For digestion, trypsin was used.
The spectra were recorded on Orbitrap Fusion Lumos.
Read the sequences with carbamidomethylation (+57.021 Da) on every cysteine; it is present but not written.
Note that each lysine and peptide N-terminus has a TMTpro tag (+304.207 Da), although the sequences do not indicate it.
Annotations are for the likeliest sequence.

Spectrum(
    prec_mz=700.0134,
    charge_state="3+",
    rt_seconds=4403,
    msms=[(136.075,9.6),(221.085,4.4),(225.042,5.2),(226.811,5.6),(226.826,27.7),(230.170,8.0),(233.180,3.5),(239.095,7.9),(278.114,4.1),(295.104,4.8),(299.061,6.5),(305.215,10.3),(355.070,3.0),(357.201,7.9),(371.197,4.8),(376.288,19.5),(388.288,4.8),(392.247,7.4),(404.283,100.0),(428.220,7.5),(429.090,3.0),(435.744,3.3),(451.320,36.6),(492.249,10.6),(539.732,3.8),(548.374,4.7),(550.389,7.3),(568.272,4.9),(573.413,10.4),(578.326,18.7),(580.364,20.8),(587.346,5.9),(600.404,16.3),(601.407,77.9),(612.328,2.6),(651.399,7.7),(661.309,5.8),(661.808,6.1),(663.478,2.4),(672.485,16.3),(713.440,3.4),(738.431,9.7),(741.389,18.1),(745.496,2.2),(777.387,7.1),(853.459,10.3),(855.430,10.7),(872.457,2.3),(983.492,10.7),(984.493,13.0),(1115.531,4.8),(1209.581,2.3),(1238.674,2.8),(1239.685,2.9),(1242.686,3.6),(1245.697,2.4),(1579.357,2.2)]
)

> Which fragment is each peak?
451.320: y1
580.364: y2
651.399: y3
738.431: y4
853.459: y5
984.493: y6
1115.531: y7
392.247: b1
578.326: b2
741.389: b3
855.430: b4
983.492: b5
136.075: imm Y
305.215: tag ion

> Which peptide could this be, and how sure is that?
SWYNQMMDSAEK
Probability correct: 99%
Alternatives: nothing close

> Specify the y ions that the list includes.
y1, y2, y3, y4, y5, y6 and y7.

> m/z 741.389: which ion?
The peak at m/z 741.389 belongs to b3, i.e. the first 3 residues (SWY), charge 1+.